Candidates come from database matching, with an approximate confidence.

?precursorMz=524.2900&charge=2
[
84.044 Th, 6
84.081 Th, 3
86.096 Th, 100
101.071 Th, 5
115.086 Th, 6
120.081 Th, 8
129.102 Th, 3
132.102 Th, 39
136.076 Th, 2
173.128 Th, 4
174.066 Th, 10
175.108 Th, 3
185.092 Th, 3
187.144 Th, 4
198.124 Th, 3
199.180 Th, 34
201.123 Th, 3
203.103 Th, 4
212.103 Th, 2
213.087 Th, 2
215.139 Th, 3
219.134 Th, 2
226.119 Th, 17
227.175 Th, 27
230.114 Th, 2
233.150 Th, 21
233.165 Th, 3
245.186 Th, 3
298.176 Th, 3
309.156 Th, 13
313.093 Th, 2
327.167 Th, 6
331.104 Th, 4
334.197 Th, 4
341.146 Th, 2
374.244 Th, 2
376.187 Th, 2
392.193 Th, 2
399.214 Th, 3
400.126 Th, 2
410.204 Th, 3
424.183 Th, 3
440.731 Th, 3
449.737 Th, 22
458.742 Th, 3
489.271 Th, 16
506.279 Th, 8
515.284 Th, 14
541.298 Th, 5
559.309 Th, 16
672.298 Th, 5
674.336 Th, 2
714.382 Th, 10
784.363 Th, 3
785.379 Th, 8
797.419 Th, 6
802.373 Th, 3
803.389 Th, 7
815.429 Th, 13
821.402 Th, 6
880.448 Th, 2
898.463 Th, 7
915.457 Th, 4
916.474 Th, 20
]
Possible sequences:
* ILFDPQTTI: very strong
Chemical formula: C49H78N10O15
Theoretical neutral mass: 1046.5648 Da
Matched intensity: 77%
Neutral mass: 1046.565 Da
Order taken from the database: P5-Q6
Peak annotations:
84.044	immonium Q-NH3
86.096	immonium L/I
101.071	immonium Q
120.081	immonium F
132.102	y(1)
175.108	int. TT-CO
185.092	int. DP-CO
198.124	int. PQ-CO
199.180	a(2)
203.103	int. TT
212.103	int. QT-H2O
213.087	int. DP
215.139	y(2)-H2O
226.119	int. PQ
227.175	b(2)
230.114	int. QT
233.150	y(2)
309.156	int. PQT-H2O
327.167	int. PQT
334.197	y(3)
341.146	int. DPQ
374.244	b(3)
376.187	int. LFD
489.271	b(4)
515.284	prec-H2O^2+
541.298	y(5)-H2O
559.309	y(5)
674.336	y(6)
714.382	b(6)
797.419	b(7)-H2O
803.389	y(7)-H2O
815.429	b(7)
821.402	y(7)
898.463	b(8)-H2O
916.474	b(8)

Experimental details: The sample was prepared from Homo sapiens. The peptides under study were measured in the absence of a protease digestion step. Instrument and fragmentation method: Orbitrap Fusion, HCD.